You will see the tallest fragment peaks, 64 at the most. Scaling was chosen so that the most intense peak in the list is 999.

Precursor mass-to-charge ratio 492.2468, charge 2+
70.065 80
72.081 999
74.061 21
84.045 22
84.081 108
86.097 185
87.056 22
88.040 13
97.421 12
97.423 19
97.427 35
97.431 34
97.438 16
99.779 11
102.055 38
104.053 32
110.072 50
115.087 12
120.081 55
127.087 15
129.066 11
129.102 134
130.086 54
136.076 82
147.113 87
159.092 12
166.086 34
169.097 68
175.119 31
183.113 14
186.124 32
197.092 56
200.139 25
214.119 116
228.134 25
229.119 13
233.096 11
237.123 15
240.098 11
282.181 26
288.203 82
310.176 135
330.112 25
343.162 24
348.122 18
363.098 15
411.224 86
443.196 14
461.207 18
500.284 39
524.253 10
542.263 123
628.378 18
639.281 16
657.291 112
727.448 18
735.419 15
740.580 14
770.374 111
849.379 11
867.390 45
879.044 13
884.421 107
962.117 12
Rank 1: VNLDMTYK [99%]
Mods: none; Formula: C43H70N10O14S; Theoretical neutral mass: 982.4794 Da; Explained intensity: 77%; Bond coverage: 7 of 7; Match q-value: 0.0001; Protein: Eukaryotic translation initiation factor 2c,putative (A0A5K4EIZ2); Protein positions: 312-319; Species: Schistosoma mansoni; Order taken from the database: none
Marked peaks: 147.113 [y1]; 310.176 [y2]; 411.224 [y3]; 542.263 [y4]; 657.291 [y5]; 770.374 [y6]; 884.421 [y7]; 214.119 [b2]; 129.102 [y1-H2O]; 130.086 [y1-NH3]; 524.253 [y4-H2O]; 639.281 [y5-H2O]; 867.390 [y7-NH3]; 197.092 [b2-NH3]; 186.124 [a2]; 200.139 [int(NL-CO)]; 228.134 [int(NL)]; 229.119 [int(LD)]; 233.096 [int(MT)]; 330.112 [int(DMT-H2O)]; 343.162 [int(NLD)]; 348.122 [int(DMT)]; 461.207 [int(LDMT)]; 72.081 [immonium V]; 74.061 [immonium T]; 84.081 [immonium K-NH3]; 86.097 [immonium L/I]; 87.056 [immonium N]; 88.040 [immonium D]; 104.053 [immonium M]; 136.076 [immonium Y]

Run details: Sample: Schistosoma mansoni. Proteins were cut into peptides with trypsin.